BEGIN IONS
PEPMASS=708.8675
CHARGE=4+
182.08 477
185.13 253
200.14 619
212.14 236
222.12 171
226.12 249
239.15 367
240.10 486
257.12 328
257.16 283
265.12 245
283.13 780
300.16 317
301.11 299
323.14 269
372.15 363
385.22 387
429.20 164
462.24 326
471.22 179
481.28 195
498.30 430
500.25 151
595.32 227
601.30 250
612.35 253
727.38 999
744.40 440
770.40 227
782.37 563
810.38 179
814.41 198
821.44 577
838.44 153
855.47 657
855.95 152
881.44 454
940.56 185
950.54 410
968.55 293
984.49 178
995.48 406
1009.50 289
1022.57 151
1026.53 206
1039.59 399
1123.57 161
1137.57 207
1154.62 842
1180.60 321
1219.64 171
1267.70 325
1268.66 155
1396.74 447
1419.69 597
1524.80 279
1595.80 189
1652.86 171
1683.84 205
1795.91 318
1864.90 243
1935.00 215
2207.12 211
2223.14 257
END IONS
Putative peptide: KQQINDKLADIEQQGKNVGDQAKTY
Probability: 99%
Other possibilities: nothing close
Molecular formula: C120H198N36O43
Precursor error: -0.2 ppm
Intensity explained: 71%
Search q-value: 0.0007
Protein match: Lysosome-Related Organelle protein (lro-1, Q23179)
Residues: 236-260
Neutral mass: 2831.441 Da
Residues whose order the peaks leave open: K1-Q2, G19-D20, Q21-K23
Peak annotations:
182.08,y1
185.13,int LA
200.14,int AK
239.15,b2-H2O
257.12,int QQ
257.16,b2
265.12,y2-H2O
283.13,y2
300.16,int LAD
301.11,int GDQ
372.15,int GDQA
385.22,b3
429.20,int ADIE
471.22,int QIND
481.28,b4-NH3
498.30,b4
595.32,b5-NH3
612.35,b5
727.38,b6
782.37,y7
838.44,b7-NH3
855.47,b7
881.44,y8
940.56,a8
950.54,b8-H2O
968.55,b8
995.48,y9
1022.57,b9-NH3
1039.59,b9
1123.57,y10
1154.62,b10
1180.60,y11
1267.70,b11
1396.74,b12
1419.69,y13-NH3
1524.80,b13
1652.86,b14
1864.90,y17
1935.00,b17-NH3
2223.14,b20

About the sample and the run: The biological source of the sample is Caenorhabditis elegans. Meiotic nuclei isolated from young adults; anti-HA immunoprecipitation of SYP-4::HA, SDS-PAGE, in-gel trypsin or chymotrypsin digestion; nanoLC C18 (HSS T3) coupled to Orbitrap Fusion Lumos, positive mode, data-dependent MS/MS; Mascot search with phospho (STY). Protease used: chymotrypsin.